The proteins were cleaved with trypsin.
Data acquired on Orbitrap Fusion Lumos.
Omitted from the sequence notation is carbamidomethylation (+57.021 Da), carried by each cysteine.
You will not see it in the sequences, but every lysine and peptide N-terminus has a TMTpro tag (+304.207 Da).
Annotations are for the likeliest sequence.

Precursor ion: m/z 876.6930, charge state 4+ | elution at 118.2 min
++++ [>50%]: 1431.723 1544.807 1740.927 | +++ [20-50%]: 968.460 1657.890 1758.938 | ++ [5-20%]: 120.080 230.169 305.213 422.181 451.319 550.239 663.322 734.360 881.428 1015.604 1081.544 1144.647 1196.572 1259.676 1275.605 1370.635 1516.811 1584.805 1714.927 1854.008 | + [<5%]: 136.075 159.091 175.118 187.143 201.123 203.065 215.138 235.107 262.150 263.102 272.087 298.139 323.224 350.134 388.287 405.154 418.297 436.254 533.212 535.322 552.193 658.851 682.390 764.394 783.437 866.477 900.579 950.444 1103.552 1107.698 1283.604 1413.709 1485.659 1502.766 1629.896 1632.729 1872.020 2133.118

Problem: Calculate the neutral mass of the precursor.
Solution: M = (m/z − 1.00728) × 4 = 3502.743 Da.

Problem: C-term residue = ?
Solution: It is arginine (R).

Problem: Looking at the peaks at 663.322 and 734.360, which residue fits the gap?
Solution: gap=71.038; residue=alanine (A); residue mass=71.037

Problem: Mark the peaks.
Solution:
175.118 y1 +R
262.150 y2 +S
422.181 y3 +C
550.239 y4 +Q
663.322 y5 +I
734.360 y6 +A
881.428 y7 +F
968.460 y8 +S
1081.544 y9 +L
1196.572 y10 +D
1283.604 y11 +S
1370.635 y12 +S
1485.659 y13 +D
1632.729 y14 +F
900.579 b2 +YK
1015.604 b3 +D
1144.647 b4 +E
1259.676 b5 +D
658.851 b6(2+) +G
1431.723 b7 +D
1544.807 b8 +L
1657.890 b9 +I
1758.938 b10 +T
1872.020 b11 +I
405.154 y3-NH3
533.212 y4-NH3
950.444 y8-H2O
1413.709 b7-H2O
764.394 b8-NH3(2+)
1740.927 b10-H2O
1854.008 b11-H2O
1516.811 a8
1629.896 a9
187.143 internal IT-CO
201.123 internal LS
203.065 internal DS
215.138 internal IT
235.107 internal SF
263.102 internal FD
350.134 internal FDS
120.080 Imm-F
136.075 Imm-Y
305.213 tag ion

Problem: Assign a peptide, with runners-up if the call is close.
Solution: YKDEDGDLITIFDSSDLSFAIQCSR
Confidence: secure

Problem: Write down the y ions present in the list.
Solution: y1, y2, y3, y4, y5, y6, y7, y8, y9, y10, y11, y12, y13 and y14.

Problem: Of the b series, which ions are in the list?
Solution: b2, b3, b4, b5, b6, b7, b8, b9, b10 and b11.

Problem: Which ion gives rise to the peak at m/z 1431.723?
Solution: m/z 1431.723 is identified as b7, representing the first 7 residues (YKDEDGD), charge 1+.

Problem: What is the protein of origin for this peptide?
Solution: TFG protein (Tfg, Q9Z1A1), residues 58 to 82.